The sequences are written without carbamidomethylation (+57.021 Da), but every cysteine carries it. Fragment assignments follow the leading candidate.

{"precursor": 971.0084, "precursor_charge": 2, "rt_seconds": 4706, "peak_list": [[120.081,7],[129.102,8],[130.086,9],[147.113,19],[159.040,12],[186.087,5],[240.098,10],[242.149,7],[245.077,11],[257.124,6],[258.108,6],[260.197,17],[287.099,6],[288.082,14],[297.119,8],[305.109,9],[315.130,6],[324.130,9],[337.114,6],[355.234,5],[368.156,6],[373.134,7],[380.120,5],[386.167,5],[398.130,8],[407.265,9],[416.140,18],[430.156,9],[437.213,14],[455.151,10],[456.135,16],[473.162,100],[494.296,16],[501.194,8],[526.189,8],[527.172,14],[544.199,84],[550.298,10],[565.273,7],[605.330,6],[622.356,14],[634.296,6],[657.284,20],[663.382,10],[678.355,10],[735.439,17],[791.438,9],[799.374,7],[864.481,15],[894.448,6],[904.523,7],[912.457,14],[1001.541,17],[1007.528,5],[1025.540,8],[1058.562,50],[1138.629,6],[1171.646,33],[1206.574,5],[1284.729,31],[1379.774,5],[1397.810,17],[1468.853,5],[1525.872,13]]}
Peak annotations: b4 at 473.162, b5 at 544.199, y9 at 1058.562, y10 at 1171.646, y11 at 1284.729, b6 at 657.284, y1 at 147.113, b3 at 416.140, y8 at 1001.541, y2 at 260.197, y6 at 735.439, y12 at 1397.810, b4-NH3 at 456.135, y4 at 494.296, y7 at 864.481, b2 at 288.082, b5-NH3 at 527.172, internal LGHE at 437.213, y5 at 622.356, y14 at 1525.872, b1 at 159.040, internal EQ-H2O at 240.098, b4-H2O at 455.151, y3 at 407.265, internal GHE at 324.130, y1-NH3 at 130.086, y1-H2O at 129.102, internal EQG-H2O at 297.119, b3-H2O at 398.130, b5-H2O at 526.189, imm(F) at 120.081, internal LQ at 242.149, internal QGA at 257.124, internal EQ at 258.108, internal EQG at 315.130, y5-NH3 at 605.330, y13 at 1468.853, b11 at 1206.574, internal EQGA at 386.167, internal QG at 186.087, internal GALL at 355.234
Possible sequences:
1. (carb)-DEQGALLLGHELQSFLK: high
Molecular formula: C86H137N23O28
Precursor error: +1.0 ppm
Explained intensity: 80%
Protein: HMG domain-containing protein 4 (HMGXB4, Q9UGU5)
Protein's organism: Homo sapiens
Observed mass: 1940.002 Da
Residues the ladder does not order: none

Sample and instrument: The origin of the sample is Homo sapiens. Experimental condition: clinical group: histologically normal; time: adult; material: CD4+ T cells; extract: basic reversed-phase peptide fractionation; method: basic reversed-phase fractionation, LTQ Orbitrap Elite; fraction: 16. Protease for the digest: trypsin. Frag. method: HCD.